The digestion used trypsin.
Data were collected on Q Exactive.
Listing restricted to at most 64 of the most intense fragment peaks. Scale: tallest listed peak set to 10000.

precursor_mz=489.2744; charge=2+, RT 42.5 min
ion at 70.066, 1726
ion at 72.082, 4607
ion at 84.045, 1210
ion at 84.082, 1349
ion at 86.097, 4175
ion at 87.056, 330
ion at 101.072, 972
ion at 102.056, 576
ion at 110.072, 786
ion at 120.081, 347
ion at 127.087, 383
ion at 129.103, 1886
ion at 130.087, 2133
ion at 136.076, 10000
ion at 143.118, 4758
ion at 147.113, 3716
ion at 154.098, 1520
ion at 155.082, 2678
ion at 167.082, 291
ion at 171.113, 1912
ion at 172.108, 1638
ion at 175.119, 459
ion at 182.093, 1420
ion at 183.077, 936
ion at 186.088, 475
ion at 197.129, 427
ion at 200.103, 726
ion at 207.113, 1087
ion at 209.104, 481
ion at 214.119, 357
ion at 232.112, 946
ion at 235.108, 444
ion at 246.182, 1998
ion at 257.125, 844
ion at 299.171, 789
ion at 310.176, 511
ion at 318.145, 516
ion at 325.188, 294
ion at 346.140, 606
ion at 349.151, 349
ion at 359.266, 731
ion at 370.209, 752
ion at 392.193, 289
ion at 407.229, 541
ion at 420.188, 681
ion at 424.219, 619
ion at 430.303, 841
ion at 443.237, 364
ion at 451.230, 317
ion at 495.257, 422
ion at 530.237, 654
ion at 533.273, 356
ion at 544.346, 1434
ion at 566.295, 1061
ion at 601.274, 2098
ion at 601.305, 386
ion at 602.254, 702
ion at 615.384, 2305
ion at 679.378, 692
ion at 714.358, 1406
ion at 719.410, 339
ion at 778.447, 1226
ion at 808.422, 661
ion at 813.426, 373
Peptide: QAYANALVK (99%)
PTMs: none
Elemental formula: C44H72N12O13
Mass error: +0.1 ppm
Share of listed intensity explained: 69%
Fragment annotation: y1 (147.113) | y2 (246.182) | y3 (359.266) | y4 (430.303) | y5 (544.346) | y6 (615.384) | y7 (778.447) | b2 (200.103) | y1-H2O (129.103) | y1-NH3 (130.087) | b2-H2O (182.093) | b2-NH3 (183.077) | b3-NH3 (346.140) | b5-H2O (530.237) | b6-H2O (601.274) | b6-NH3 (602.254) | b7-H2O (714.358) | b8-H2O (813.426) | a1 (101.072) | a2 (172.108) | int. AN (186.088) | int. AY-CO (207.113) | int. AY (235.108) | int. ANA (257.125) | int. NAL (299.171) | int. YAN (349.151) | int. ANAL (370.209) | int. AYAN (420.188) | immonium V (72.082) | immonium Q-NH3 (84.045) | immonium K-NH3 (84.082) | immonium L/I (86.097) | immonium N (87.056) | immonium Y (136.076)
Likely also present: AVELAANYK [z=2] - b2 (171.113) | y2 (310.176) | y3 (424.219) | y4 (495.257) | y5 (566.295) | y6 (679.378) | y7 (808.422)